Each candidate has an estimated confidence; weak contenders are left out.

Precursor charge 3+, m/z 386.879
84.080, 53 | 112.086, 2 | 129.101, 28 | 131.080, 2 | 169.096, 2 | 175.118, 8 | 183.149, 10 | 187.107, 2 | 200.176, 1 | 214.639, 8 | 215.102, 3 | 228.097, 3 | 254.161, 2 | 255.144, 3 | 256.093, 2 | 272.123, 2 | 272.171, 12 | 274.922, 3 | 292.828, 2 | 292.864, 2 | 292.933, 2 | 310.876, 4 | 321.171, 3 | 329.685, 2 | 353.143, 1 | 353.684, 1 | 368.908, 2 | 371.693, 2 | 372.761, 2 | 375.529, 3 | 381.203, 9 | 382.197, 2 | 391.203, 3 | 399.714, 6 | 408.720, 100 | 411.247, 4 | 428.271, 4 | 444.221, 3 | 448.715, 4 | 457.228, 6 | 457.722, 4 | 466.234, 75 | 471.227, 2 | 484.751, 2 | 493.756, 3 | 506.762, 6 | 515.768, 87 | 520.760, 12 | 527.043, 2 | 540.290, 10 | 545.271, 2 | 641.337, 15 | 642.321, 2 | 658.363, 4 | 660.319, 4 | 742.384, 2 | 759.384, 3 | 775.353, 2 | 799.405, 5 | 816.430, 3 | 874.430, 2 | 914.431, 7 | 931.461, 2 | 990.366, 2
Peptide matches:
1. KVDGTTERPR (very high)
Bonds covered: 7 of 9; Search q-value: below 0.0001; Protein: Large ribosomal subunit protein uL18c (KIW84_010377, A0A9D5BBD9); Position in protein: 61-70; Organism: Pisum sativum; Precursor neutral mass: 1157.615 Da; Stretches of unproven order: G4-T5, T6-E7
Interpreted peaks:
* 84.080 = immonium K-NH3
* 112.086 = immonium R-NH3
* 175.118 = y1
* 187.107 = internal VD-CO
* 200.176 = a2
* 214.639 = y3²⁺
* 215.102 = internal VD
* 254.161 = y2-H2O
* 255.144 = y2-NH3
* 272.123 = internal VDG
* 272.171 = y2
* 321.171 = y5-NH3²⁺
* 329.685 = y5²⁺
* 371.693 = y6-NH3²⁺
* 381.203 = p-NH3³⁺
* 399.714 = y7-H2O²⁺
* 408.720 = y7²⁺
* 411.247 = y3-NH3
* 428.271 = y3
* 457.228 = y8-H2O²⁺
* 457.722 = y8-NH3²⁺
* 466.234 = y8²⁺
* 506.762 = y9-H2O²⁺
* 515.768 = y9²⁺
* 540.290 = y4-NH3
* 641.337 = y5-NH3
* 658.363 = y5
* 742.384 = y6-NH3
* 799.405 = y7-NH3
* 816.430 = y7
* 914.431 = y8-NH3
* 931.461 = y8

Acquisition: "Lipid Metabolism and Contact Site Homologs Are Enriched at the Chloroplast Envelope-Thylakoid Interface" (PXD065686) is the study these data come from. Origin (species): Lathyrus oleraceus. Sample details: material: chloroplast membrane fraction; extract: sucrose gradient membrane fraction, in-gel tryptic digest. Proteolysis was carried out with trypsin. Instrument | Orbitrap Eclipse.